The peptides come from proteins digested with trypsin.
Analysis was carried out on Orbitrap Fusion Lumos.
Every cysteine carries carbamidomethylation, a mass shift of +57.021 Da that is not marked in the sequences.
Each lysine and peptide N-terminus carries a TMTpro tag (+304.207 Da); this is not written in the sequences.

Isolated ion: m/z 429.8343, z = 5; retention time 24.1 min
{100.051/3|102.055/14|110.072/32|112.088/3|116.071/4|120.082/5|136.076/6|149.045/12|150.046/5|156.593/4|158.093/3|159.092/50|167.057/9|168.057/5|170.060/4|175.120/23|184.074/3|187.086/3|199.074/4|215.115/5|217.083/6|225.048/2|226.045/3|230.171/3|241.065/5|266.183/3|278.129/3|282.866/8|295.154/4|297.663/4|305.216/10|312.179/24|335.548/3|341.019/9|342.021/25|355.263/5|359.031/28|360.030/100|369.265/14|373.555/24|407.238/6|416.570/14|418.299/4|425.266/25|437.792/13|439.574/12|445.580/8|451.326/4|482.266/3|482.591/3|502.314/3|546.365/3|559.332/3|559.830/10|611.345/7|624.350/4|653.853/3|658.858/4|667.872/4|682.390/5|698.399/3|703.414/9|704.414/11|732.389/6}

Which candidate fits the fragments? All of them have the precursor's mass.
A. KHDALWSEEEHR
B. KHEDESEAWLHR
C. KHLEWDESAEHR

The answer is KHEDESEAWLHR, option B. Matching b and y ions: 5 for A, 16 for B and 5 for C.

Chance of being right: 99%
Annotated peaks:
102.055: immonium E
110.072: immonium H
112.088: immonium R-NH3
156.593: y2 2+
158.093: y1-NH3
159.092: immonium W
175.120: y1
199.074: internal ES-H2O
217.083: internal ES
295.154: y2-NH3
297.663: y4-NH3 2+
305.216: tag ion
312.179: y2
369.265: b1 2+
373.555: b4 3+
416.570: b5 3+
425.266: y3
437.792: b2 2+
445.580: b6 3+
502.314: b3 2+
559.830: b4 2+
611.345: y4
624.350: b5 2+
658.858: b6-H2O 2+
667.872: b6 2+
682.390: y5
732.389: b7 2+